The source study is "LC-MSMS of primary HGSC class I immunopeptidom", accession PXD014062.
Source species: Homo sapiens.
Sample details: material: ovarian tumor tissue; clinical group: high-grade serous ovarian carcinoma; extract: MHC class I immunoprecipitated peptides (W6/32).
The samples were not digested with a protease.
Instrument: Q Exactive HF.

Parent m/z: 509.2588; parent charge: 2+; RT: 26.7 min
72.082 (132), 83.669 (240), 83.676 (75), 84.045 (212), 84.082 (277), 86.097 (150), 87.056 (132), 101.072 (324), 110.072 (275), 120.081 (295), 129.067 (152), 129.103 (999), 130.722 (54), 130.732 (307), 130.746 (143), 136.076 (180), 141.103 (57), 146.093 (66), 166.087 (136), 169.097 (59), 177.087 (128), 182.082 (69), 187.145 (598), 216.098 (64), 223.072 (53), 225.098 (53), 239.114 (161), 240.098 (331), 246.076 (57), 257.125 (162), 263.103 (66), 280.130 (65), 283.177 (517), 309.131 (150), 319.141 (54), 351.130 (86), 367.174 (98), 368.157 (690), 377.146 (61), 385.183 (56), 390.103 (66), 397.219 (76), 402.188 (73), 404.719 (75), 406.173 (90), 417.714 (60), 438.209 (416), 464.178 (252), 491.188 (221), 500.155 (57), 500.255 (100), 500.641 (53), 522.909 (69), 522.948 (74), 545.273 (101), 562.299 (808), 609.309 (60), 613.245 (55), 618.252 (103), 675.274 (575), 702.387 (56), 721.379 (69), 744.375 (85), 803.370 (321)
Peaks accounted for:
| m/z | ion |
|---|---|
| 166.087 | y1 +F |
| 280.130 | y2 +N |
| 562.299 | y5 +PGK |
| 257.125 | b2 +QQ |
| 385.183 | b3 +Q |
| 263.103 | y2-NH3 |
| 545.273 | y5-NH3 |
| 744.375 | y7-NH3 |
| 239.114 | b2-H2O |
| 240.098 | b2-NH3 |
| 367.174 | b3-H2O |
| 368.157 | b3-NH3 |
| 438.209 | b4-H2O |
| 417.714 | b8-H2O^2+ |
| 101.072 | a1 |
| 500.255 | prec-H2O^2+ |
| 283.177 | internal PGK |
| 397.219 | internal PGKN |
| 84.045 | immonium Q-NH3 |
| 84.082 | immonium K-NH3 |
| 87.056 | immonium N |
| 120.081 | immonium F |
Interpretation: QQQAPGKNF
Probability: 99%
Formula: C44H68N14O14
Calculated monoisotopic mass: 1016.5039 Da
Precursor error: -0.9 ppm
Backbone bonds with an ion: 5 of 8
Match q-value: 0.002
Organism: Homo sapiens
Probably co-isolated: TLKGPDSHY/2 at m/z 509.25, with y1 182.082, y2 319.141, y3 406.173, y5 618.252, y6 675.274, y7 803.370